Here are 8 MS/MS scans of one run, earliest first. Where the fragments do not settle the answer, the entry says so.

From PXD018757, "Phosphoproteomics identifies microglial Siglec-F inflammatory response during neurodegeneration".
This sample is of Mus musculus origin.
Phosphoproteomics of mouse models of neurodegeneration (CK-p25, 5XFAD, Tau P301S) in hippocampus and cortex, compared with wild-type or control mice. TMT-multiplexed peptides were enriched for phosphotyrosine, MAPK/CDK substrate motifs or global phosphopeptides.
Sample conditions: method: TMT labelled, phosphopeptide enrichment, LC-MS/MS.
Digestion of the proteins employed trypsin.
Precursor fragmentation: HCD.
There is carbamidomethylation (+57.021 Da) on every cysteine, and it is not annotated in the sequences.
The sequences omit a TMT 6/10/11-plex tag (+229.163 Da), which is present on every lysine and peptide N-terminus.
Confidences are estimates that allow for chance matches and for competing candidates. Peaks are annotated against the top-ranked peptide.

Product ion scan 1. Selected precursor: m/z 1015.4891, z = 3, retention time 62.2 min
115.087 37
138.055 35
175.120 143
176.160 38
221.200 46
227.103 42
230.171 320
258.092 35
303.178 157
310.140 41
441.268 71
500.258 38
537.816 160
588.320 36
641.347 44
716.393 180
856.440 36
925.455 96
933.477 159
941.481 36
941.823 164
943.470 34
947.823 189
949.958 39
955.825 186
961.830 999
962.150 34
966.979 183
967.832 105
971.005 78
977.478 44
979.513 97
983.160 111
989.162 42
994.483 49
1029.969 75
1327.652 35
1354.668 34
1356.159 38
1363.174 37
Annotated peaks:
mz,ion
175.120,y(1)
303.178,y(2)
588.320,y(4)
537.816,y(6)^2+
716.393,y(9)^2+
979.513,y(14)^2+
971.005,y(14)-17^2+
441.268,b(2)-64
641.347,b(4)-64
856.440,b(6)-64
230.171,cleaved tag
Proposed sequence: M[+15.9949]QAESQS[+79.9663]PTNVDLEDKEREQR (70%); M[+15.9949]QAES[+79.9663]QSPTNVDLEDKEREQR (20%)
Positional isomers that this scan does not fully resolve.

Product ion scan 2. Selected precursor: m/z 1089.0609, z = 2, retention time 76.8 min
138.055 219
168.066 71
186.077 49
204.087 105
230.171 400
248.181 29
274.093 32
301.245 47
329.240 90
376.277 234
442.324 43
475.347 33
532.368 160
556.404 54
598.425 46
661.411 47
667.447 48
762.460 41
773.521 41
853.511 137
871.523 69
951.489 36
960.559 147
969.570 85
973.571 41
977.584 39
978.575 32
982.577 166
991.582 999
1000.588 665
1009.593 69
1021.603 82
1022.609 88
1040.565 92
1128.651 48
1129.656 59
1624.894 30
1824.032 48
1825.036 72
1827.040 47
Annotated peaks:
mz,ion
376.277,y(1)
475.347,y(2)
532.368,y(3)
661.411,y(4)
762.460,y(5)
960.559,y(7)
329.240,b(1)
442.324,b(2)
598.425,b(3)
951.489,b(6)
1128.651,y(9)-98
667.447,b(4)-98
853.511,b(6)-98
301.245,a(1)
230.171,cleaved tag
1129.656,y(9)-98 iso1
Proposed sequence: VIRS[+79.9663]ADVS[+79.9663]PTTEGVK (99%)

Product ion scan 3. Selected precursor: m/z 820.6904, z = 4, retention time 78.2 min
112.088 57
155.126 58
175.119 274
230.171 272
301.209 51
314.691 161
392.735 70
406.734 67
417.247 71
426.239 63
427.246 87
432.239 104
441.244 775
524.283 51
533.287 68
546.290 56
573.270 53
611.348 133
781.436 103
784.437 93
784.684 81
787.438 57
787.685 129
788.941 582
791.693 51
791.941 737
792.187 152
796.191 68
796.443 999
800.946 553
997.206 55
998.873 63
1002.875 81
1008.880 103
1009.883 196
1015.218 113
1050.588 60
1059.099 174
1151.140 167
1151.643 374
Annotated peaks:
mz,ion
175.119,y(1)
417.247,y(3)
546.290,y(4)
1059.099,y(14)^2+
1151.140,y(16)^2+
301.209,b(1)
314.691,b(5)^2+
406.734,b(7)^2+
1050.588,y(14)-17^2+
611.348,b(5)-17
441.244,b(8)-98^2+
533.287,b(10)-98^2+
573.270,b(10)-18^2+
796.191,precursor-98^4+
112.088,immonium R-17
230.171,cleaved tag
1151.643,y(16)^2+ iso1
Proposed sequence: AGGGRPSS[+79.9663]PSPSVVSEKEKEELER (90%)

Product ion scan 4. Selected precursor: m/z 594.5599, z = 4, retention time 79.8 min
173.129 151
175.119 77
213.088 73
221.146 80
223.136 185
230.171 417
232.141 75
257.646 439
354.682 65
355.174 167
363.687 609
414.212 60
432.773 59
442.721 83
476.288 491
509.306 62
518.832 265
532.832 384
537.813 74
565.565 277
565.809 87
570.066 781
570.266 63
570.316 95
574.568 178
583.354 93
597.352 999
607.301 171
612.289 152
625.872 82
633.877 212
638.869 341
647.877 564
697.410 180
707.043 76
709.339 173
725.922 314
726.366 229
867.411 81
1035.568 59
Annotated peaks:
mz,ion
175.119,y(1)
232.141,y(2)
223.136,y(4)^2+
432.773,b(3)^2+
476.288,b(4)^2+
532.832,b(5)^2+
597.352,b(6)^2+
647.877,b(7)^2+
697.410,b(8)^2+
725.922,b(9)^2+
257.646,y(5)-98^2+
726.366,y(7)-98
363.687,y(7)-98^2+
414.212,y(8)-98^2+
442.721,y(9)-98^2+
607.301,y(12)-98^2+
638.869,b(7)-18^2+
570.066,precursor-98^4+
213.088,internal PD
230.171,cleaved tag
570.316,precursor-98^4+ iso1
Proposed sequence: YKNSLETVGTPDS[+79.9663]GRGR (99%)

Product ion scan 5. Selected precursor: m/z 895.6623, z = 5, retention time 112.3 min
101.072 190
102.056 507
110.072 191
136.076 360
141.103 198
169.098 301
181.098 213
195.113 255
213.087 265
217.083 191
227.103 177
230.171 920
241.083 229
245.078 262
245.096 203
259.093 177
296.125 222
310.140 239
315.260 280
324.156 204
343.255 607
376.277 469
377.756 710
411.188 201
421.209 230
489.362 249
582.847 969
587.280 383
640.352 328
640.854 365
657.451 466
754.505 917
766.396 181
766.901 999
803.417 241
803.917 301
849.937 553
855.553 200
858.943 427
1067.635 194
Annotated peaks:
mz,ion
376.277,y(1)
489.362,y(2)
657.451,y(4)
754.505,y(5)
377.756,y(5)^2+
855.553,y(6)
1067.635,y(8)
582.847,y(9)^2+
343.255,b(1)
766.901,b(12)^2+
849.937,b(14)-98^2+
315.260,a(1)
141.103,internal PA-28
169.098,internal PA
195.113,internal PP
213.087,internal DP
217.083,internal DT
227.103,internal EP
245.096,internal PM[+15.9949]
310.140,internal PPD
411.188,internal PSPE
101.072,immonium Q
102.056,immonium E
230.171,cleaved tag
Proposed sequence: IPQEPRPSPEGDPS[+79.9663]PPPPPTPM[+15.9949]SALVPDTPPDTPPALK (30%); IPQEPRPSPEGDPSPPPPPT[+79.9663]PM[+15.9949]SALVPDTPPDTPPALK (25%); IPQEPRPSPEGDPSPPPPPTPM[+15.9949]SALVPDT[+79.9663]PPDTPPALK (25%); IPQEPRPSPEGDPSPPPPPTPM[+15.9949]S[+79.9663]ALVPDTPPDTPPALK (10%)
Positional isomers that this scan does not fully resolve.

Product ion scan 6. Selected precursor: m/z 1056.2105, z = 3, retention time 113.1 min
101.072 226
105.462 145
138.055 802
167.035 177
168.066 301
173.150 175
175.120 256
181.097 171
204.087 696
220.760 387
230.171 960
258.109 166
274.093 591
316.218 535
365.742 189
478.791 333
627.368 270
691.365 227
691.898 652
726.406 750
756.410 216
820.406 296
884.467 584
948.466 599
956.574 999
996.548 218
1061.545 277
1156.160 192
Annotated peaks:
mz,ion
175.120,y(1)
365.742,y(4)^2+
956.574,y(6)
478.791,y(6)^2+
691.898,y(10)^2+
691.365,b(4)
820.406,b(5)
948.466,b(6)
1061.545,b(7)
726.406,y(11)-98^2+
627.368,b(4)-64
756.410,b(5)-64
884.467,b(6)-64
316.218,a(1)
258.109,internal EQ
101.072,immonium Q
230.171,cleaved tag
Proposed sequence: NM[+15.9949]TVEQLLTGSPTS[+79.9663]PTVEPEKPTR (60%); NM[+15.9949]TVEQLLTGS[+79.9663]PTSPTVEPEKPTR (20%); NM[+15.9949]TVEQLLT[+79.9663]GSPTSPTVEPEKPTR (5%)
Positional isomers that this scan does not fully resolve.

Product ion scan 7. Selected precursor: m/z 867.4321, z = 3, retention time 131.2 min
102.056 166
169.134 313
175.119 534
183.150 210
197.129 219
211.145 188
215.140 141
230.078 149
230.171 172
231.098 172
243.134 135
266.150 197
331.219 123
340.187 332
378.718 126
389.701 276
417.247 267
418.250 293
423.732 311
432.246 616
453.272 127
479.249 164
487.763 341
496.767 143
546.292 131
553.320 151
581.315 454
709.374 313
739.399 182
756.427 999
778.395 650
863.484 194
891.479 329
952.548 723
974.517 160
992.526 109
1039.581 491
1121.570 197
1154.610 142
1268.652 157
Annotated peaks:
mz,ion
175.119,y(1)
417.247,y(3)
546.292,y(4)
756.427,y(6)
378.718,y(6)^2+
952.548,y(8)
1039.581,y(9)
1154.610,y(10)
1268.652,y(11)
331.219,b(1)
418.250,b(2)
581.315,b(3)
709.374,b(4)
739.399,y(6)-17
778.395,b(5)-98
891.479,b(6)-98
992.526,b(7)-98
1121.570,b(8)-98
553.320,a(3)
169.134,internal PV-28
183.150,internal PL-28
197.129,internal PV
211.145,internal PL
215.140,internal LT
230.078,internal ND
231.098,internal TE
243.134,internal EL
340.187,internal PLE
453.272,internal PLEL
102.056,immonium E
230.171,cleaved tag
Proposed sequence: TSYQS[+79.9663]LTELNDSPVPLELER (98%)

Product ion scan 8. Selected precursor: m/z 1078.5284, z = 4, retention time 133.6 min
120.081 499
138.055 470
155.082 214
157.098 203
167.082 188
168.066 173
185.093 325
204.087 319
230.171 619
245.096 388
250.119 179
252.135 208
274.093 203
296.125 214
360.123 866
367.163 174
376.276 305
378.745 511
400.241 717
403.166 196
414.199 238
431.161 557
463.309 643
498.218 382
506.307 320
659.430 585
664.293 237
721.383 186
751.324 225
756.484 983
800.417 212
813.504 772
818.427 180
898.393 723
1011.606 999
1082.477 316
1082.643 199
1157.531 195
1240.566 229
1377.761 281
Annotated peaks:
mz,ion
376.276,y(1)
463.309,y(2)
659.430,y(4)
756.484,y(5)
378.745,y(5)^2+
813.504,y(6)
1011.606,y(8)
506.307,y(8)^2+
1082.643,y(9)
721.383,y(12)^2+
498.218,b(2)
1377.761,y(12)-64
400.241,b(2)-98
664.293,b(4)-18
751.324,b(5)-18
818.427,b(6)-98
898.393,b(6)-18
1082.477,b(8)-18
155.082,internal PG
157.098,internal PS-28
167.082,internal PS-18
185.093,internal PS
245.096,internal PM[+15.9949]
252.135,internal PPG
360.123,internal PM[+15.9949]D
414.199,internal PSTQ
431.161,internal PM[+15.9949]DA
120.081,immonium F
230.171,cleaved tag
Proposed sequence: TS[+79.9663]PSSFPSPSTQPPGPSWTATFDTVPM[+15.9949]DAPTGPPVSK (80%); T[+79.9663]SPSSFPSPSTQPPGPSWTATFDTVPM[+15.9949]DAPTGPPVSK (10%)
Positional isomers that this scan does not fully resolve.